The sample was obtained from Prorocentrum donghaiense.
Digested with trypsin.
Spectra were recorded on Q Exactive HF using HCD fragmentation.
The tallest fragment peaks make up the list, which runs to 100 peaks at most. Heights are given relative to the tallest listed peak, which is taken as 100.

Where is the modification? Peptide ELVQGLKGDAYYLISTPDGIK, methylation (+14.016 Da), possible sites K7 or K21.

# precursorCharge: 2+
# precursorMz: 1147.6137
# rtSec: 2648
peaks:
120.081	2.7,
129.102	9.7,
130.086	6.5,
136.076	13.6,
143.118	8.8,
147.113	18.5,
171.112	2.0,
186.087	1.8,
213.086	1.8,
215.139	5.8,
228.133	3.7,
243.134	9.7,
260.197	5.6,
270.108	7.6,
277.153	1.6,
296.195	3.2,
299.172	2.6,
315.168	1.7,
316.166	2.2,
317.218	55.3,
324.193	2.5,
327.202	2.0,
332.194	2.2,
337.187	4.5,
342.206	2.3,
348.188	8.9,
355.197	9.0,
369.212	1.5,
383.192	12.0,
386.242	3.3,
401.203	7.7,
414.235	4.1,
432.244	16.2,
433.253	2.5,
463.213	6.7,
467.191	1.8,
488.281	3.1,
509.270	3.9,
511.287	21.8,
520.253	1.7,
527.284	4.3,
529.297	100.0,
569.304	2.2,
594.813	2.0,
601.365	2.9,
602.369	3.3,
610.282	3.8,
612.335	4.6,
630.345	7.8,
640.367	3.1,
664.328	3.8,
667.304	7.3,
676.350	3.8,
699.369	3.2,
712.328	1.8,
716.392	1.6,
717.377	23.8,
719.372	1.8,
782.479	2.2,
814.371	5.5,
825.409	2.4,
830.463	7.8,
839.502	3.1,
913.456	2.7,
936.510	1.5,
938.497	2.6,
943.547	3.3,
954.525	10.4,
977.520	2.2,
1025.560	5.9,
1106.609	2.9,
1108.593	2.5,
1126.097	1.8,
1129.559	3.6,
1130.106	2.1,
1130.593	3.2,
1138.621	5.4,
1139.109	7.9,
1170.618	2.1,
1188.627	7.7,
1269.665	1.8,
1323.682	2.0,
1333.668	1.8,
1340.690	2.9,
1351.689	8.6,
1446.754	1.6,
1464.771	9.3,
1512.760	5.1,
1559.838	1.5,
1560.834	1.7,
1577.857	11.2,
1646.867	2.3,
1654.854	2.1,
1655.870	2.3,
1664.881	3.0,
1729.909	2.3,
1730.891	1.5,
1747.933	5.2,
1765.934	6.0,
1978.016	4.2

The peptide is ELVQGLK(me)GDAYYLISTPDGIK; the site is K7. The observation of y1 at 147.113, y3 at 317.218 and y5 at 529.297 is consistent with K7 and inconsistent with K21.

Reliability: 90%
Annotation: [(529.297, "y5"), (317.218, "y3"), (717.377, "y7"), (511.287, "y5-H2O"), (147.113, "y1"), (432.244, "y4"), (136.076, "immonium Y"), (383.192, "internal-PDGI"), (1577.857, "b14"), (954.525, "b9"), (129.102, "y1-H2O"), (243.134, "b2"), (1464.771, "b13"), (143.118, "internal-GL-CO"), (1351.689, "b12"), (1139.109, "prec-NH3^2"), (830.463, "y8"), (630.345, "y6"), (1188.627, "b11"), (270.108, "internal-PDG"), (130.086, "y1-NH3"), (1765.934, "b16"), (1025.560, "b10"), (215.139, "a2"), (260.197, "y2"), (1138.621, "prec-H2O^2"), (1747.933, "b16-H2O"), (1512.760, "y14"), (612.335, "y6-H2O"), (527.284, "b5"), (1978.016, "b18"), (414.235, "y4-H2O"), (509.270, "b5-H2O"), (676.350, "b12^2"), (228.133, "internal-VQ"), (943.547, "y9"), (699.369, "y7-H2O"), (839.502, "b8"), (640.367, "b6"), (1664.881, "b15"), (1106.609, "y10"), (299.172, "internal-QGL"), (324.193, "b3-H2O"), (342.206, "b3"), (1655.870, "y15+i"), (1646.867, "b15-H2O"), (782.479, "b7"), (1170.618, "b11-H2O"), (1654.854, "y15"), (171.112, "internal-GL"), (594.813, "b11^2"), (1323.682, "y12-NH3"), (186.087, "internal-QG"), (719.372, "y13-H2O^2"), (1333.668, "b12-H2O"), (1269.665, "y11"), (213.086, "internal-PD"), (315.168, "internal-K(me)GD"), (1560.834, "b14-NH3"), (277.153, "internal-YL"), (1446.754, "b13-H2O"), (936.510, "b9-H2O"), (1559.838, "b14-H2O")]